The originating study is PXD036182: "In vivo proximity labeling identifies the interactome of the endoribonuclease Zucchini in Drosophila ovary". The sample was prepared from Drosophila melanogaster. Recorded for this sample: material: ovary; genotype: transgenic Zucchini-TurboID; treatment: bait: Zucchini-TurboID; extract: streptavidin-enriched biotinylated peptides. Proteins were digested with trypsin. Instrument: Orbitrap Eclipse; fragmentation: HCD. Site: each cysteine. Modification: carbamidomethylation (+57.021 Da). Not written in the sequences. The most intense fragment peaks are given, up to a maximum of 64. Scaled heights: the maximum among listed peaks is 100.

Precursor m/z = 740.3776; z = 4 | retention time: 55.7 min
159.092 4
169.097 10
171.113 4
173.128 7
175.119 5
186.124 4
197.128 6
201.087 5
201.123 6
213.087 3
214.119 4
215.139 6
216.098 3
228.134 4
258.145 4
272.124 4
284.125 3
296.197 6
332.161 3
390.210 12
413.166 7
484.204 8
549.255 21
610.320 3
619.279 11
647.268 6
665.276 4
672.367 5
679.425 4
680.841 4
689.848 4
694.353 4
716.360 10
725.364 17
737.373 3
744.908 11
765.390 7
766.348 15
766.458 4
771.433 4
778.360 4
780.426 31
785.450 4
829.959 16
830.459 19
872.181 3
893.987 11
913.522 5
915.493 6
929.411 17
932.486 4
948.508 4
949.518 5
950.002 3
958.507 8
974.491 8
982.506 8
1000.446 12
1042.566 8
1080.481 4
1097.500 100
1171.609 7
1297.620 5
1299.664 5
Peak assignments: y1 +R at 175.12, y3 +SQ at 390.21, y5 +ND at 619.28, y6 +F at 766.35, y7 +Y at 929.41, y8 +A at 1000.45, y9 +P at 1097.50, y9++ at 549.26, y11 +TV at 1297.62, b6 at 665.28, b7 +L at 778.36, b13++ at 689.85, b14++ +A at 725.36, y9-NH3 at 1080.48, b2-H2O at 213.09, b3-H2O at 284.13, b4-H2O at 413.17, b5-H2O at 484.20, b6-H2O at 647.27, b13-H2O++ at 680.84, b14-H2O++ at 716.36, int(PA) at 169.10, int(LG) at 171.11, int(TV-CO) at 173.13, int(GK) at 186.12, int(VP) at 197.13, int(AE) at 201.09, int(TV) at 201.12, int(IT) at 215.14, int(TN) at 216.10, int(AEA) at 272.12, int(PAY) at 332.16
Candidates: {"ETAEAYLGKTVTNAVITVPAYFNDSQR": 0.90}
Formula: C131H204N34O44
Mass error: +1.4 ppm
Matched intensity: 60%
Bond coverage: 12 of 26
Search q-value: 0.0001
Organism: Drosophila melanogaster
Precursor neutral mass: 2957.481 Da
Stretches of unproven order: E1-Y6, G8-N13, V15-I16, T17-V18, N23-D24, S25-Q26